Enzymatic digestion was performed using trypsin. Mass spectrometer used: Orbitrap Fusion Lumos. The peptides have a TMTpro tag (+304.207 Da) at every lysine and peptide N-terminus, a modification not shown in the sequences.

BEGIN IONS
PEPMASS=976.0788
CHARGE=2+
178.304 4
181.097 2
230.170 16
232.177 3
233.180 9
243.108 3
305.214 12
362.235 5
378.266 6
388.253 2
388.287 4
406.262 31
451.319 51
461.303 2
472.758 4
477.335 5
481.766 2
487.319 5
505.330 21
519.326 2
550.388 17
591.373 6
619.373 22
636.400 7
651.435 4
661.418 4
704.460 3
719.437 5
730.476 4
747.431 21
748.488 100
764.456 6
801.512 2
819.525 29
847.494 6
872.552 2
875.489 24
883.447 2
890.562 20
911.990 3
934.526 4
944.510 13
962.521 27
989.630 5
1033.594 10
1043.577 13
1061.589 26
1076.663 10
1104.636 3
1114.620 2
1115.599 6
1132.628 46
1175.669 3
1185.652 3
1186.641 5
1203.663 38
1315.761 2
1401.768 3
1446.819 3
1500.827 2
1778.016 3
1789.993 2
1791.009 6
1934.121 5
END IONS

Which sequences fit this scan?
TVNQQSVAAPTVK
ID confidence: 0.99

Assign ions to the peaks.
748.488 [y4] | 451.319 [y1] | 1132.628 [b8] | 1203.663 [b9] | 406.262 [b1] | 819.525 [y5] | 962.521 [b6] | 1061.589 [b7] | 875.489 [b5] | 619.373 [b3] | 505.330 [b2] | 747.431 [b4] | 890.562 [y6] | 550.388 [y2] | 1043.577 [b7-H2O] | 944.510 [b6-H2O] | 305.214 [cleaved tag] | 1076.663 [y8] | 1033.594 [a7] | 1115.599 [b8-NH3] | 847.494 [a5] | 378.266 [a1] | 591.373 [a3] | 1186.641 [b9-NH3] | 989.630 [y7] | 477.335 [a2] | 719.437 [a4] | 487.319 [b2-H2O] | 730.476 [y4-H2O] | 934.526 [a6] | 651.435 [y3] | 1104.636 [a8] | 243.108 [internal NQ] | 1175.669 [a9] | 1401.768 [b11] | 1446.819 [y11] | 1185.652 [b9-H2O] | 801.512 [y5-H2O] | 1114.620 [b8-H2O] | 1315.761 [y10-NH3] | 1500.827 [b12] | 872.552 [y6-H2O]